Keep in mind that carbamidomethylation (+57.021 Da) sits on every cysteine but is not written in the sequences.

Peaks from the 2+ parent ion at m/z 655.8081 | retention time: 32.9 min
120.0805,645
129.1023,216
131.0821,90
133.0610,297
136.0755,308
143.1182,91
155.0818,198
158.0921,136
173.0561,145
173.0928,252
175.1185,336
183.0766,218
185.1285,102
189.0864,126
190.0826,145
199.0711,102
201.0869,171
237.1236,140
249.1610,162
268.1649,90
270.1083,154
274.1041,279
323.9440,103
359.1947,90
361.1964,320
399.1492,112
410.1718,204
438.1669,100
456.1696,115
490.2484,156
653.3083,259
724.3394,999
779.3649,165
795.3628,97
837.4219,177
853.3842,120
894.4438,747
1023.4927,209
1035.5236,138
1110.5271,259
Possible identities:
1. EASEGIAYEWR 0.99
Formula: C58H83N15O20
Mass error: +5.9 ppm
Matched intensity: 61%
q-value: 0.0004
Order not fixed by the main ion series: E1-A2
Peaks accounted for: y1 at 175.1185; y2 at 361.1964; y3 at 490.2484; y4 at 653.3083; y5 at 724.3394; y6 at 837.4219; y7 at 894.4438; y8 at 1023.4927; y9 at 1110.5271; b2 at 201.0869; y1-NH3 at 158.0921; b2-H2O at 183.0766; b3-H2O at 270.1083; b4-H2O at 399.1492; b5-H2O at 456.1696; a2 at 173.0928; int IA at 185.1285; int SEG at 274.1041; Imm-Y at 136.0755

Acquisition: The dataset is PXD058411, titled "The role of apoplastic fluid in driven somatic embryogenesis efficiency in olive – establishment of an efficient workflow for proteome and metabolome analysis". Organism: Olea europaea subsp. europaea. Sample details: strain: cultivar Galega vulgar, embryogenic line; material: conditioned culture medium (secretome). The protease used was trypsin. MS used: Orbitrap Exploris 240.